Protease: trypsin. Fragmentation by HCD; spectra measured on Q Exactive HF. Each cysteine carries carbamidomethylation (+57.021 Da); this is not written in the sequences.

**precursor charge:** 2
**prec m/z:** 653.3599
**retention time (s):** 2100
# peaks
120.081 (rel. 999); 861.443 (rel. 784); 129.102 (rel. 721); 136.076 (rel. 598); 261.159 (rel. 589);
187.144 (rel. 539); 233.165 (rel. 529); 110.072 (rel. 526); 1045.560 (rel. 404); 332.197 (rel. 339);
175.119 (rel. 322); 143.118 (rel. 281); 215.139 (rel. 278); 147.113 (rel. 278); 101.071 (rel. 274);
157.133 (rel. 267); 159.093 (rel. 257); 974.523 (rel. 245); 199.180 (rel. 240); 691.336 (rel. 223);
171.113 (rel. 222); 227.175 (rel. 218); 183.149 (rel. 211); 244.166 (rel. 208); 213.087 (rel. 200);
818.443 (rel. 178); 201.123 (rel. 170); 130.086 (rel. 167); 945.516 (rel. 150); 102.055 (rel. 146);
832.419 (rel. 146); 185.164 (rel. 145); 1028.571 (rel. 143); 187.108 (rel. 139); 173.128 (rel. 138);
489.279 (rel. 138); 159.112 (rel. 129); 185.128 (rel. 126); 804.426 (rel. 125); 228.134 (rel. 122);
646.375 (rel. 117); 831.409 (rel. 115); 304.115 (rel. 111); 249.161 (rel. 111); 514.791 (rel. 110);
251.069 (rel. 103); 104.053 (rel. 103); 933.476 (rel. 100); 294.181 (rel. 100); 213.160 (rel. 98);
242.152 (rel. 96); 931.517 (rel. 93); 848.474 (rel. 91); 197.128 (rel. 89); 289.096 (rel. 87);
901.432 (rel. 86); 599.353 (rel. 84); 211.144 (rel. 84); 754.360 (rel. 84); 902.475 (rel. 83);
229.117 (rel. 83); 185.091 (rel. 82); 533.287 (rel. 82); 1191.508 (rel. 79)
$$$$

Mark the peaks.
  175.119 y1
  489.279 y4
  691.336 y6
  804.426 y7
  861.443 y8
  974.523 y9
  1045.560 y10
  261.159 b2
  332.197 b3
  233.165 a2
  242.152 internal AIG
  120.081 imm F

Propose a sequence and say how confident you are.
  FLAIGLSDNTVR (prob. 99%)

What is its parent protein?
Splicing factor 3B subunit 3 (PMEA_00029267, A0AAU9W2D1, Pocillopora meandrina), residues 604 to 615.

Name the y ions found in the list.
y1, y4, y6, y7, y8, y9 and y10.

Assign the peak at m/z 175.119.
m/z 175.119 is y1: the last residue (R), charge 1+.